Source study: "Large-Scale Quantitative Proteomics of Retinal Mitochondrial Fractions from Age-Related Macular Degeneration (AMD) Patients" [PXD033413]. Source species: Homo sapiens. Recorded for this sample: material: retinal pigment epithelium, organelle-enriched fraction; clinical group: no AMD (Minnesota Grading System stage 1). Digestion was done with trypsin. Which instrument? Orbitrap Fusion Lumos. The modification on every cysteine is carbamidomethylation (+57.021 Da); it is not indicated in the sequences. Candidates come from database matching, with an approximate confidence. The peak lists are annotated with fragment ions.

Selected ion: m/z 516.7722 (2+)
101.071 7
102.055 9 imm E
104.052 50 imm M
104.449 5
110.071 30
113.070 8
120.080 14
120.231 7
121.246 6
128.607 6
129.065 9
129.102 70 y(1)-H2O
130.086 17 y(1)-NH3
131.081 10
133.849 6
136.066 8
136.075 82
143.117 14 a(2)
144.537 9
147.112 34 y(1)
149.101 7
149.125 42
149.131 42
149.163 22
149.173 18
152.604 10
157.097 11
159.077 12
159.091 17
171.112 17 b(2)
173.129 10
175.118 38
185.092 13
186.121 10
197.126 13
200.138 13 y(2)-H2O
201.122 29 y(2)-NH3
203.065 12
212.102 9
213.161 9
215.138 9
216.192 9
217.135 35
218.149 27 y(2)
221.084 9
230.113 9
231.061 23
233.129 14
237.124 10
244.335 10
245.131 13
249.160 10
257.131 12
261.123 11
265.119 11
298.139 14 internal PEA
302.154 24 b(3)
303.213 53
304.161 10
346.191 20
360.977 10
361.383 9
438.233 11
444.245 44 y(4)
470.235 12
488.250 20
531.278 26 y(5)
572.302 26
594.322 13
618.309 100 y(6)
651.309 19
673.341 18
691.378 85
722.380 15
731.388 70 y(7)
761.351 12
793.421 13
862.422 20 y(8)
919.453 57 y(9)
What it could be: {"LGMISSPEAK": 0.99}
Mods: none
Molecular formula: C44H77N11O15S
Theoretical neutral mass: 1031.5321 Da
Mass error: -2.2 ppm
Share of listed intensity explained: 38%
Bond coverage: 8 of 9
Source protein: Nesprin-2 (SYNE2, Q8WXH0)
Position in protein: 3317-3326
Residues the ladder does not order: P7-E8